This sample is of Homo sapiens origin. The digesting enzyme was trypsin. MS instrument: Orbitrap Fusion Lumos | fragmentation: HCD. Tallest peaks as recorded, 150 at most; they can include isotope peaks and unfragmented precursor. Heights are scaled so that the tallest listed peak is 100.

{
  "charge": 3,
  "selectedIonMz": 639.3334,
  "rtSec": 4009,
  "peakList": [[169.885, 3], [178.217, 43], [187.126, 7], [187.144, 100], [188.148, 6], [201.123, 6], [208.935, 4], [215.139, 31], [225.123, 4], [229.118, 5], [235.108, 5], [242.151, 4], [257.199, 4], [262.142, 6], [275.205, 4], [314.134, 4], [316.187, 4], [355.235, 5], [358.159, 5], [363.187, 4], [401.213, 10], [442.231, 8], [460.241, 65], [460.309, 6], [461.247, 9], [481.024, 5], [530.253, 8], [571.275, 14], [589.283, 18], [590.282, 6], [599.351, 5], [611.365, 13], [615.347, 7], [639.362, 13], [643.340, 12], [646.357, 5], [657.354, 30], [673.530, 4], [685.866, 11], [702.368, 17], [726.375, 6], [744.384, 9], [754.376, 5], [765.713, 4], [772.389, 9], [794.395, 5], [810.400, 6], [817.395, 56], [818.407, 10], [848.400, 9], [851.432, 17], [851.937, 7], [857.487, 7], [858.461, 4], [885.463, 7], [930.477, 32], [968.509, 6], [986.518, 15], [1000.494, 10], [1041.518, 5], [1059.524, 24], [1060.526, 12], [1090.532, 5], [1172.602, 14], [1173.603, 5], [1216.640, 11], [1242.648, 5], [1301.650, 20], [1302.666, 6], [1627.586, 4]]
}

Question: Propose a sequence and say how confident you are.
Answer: TLTGK[GG]EIEIDIEPTDK, 0.99

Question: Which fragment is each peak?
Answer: 187.14 (a2), 188.15 (a2 isotope), 201.12 (internal ID-CO), 215.14 (b2), 229.12 (internal ID), 262.14 (y2), 314.13 (internal PTD), 316.19 (b3), 358.16 (internal EID), 363.19 (y3), 401.21 (internal TGK[GG]), 442.23 (y4-H2O), 460.24 (y4), 461.25 (y4 isotope), 571.28 (y5-H2O), 589.28 (y5), 590.28 (y5 isotope), 615.35 (b5), 702.37 (y6), 726.38 (b6-H2O), 744.38 (b6), 817.40 (y7), 851.43 (y14++), 851.94 (y14++ isotope), 930.48 (y8), 968.51 (b8-H2O), 986.52 (b8), 1041.52 (y9-H2O), 1059.52 (y9), 1060.53 (y9 isotope), 1172.60 (y10), 1173.60 (y10 isotope), 1301.65 (y11)